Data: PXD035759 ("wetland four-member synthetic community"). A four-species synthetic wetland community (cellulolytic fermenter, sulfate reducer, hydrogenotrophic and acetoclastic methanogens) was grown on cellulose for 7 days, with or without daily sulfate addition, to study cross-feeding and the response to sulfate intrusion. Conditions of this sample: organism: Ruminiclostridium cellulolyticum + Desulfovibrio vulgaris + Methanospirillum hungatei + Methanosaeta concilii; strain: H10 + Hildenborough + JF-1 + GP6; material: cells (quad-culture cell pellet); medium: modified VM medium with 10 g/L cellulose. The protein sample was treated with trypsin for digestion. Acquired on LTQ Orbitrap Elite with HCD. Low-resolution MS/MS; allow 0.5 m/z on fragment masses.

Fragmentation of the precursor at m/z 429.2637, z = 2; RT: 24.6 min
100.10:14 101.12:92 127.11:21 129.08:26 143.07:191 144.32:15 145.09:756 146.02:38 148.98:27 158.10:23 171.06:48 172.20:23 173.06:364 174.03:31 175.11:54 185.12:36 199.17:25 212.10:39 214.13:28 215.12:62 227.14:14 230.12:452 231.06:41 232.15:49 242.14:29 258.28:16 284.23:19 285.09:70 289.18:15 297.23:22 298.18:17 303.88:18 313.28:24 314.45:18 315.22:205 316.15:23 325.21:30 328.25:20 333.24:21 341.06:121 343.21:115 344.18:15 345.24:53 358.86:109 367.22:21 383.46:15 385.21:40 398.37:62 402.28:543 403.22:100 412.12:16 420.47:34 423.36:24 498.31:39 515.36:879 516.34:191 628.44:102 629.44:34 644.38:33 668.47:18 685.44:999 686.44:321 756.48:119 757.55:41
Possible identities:
1. TAGIIGLGR | 0.99
Mods: none; Calculated monoisotopic mass: 856.5131 Da; Error: -0.2 ppm; Matched intensity: 77%; Bond coverage: 8 of 8; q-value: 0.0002; Organism: Ruminiclostridium cellulolyticum; Stretches of unproven order: none
Annotation: {"y1": 175.11, "y2": 232.15, "y3": 345.24, "y4": 402.28, "y5": 515.36, "y6": 628.44, "y7": 685.44, "y8": 756.48, "b2": 173.06, "b3": 230.12, "b4": 343.21, "y1-NH3": 158.10, "y2-H2O": 214.13, "y2-NH3": 215.12, "y3-NH3": 328.25, "y4-NH3": 385.21, "y5-NH3": 498.31, "b3-H2O": 212.10, "b4-H2O": 325.21, "a2": 145.09, "y4 13C": 403.22, "y5 13C": 516.34, "y6 13C": 629.44, "y7 13C": 686.44, "y8 13C": 757.55}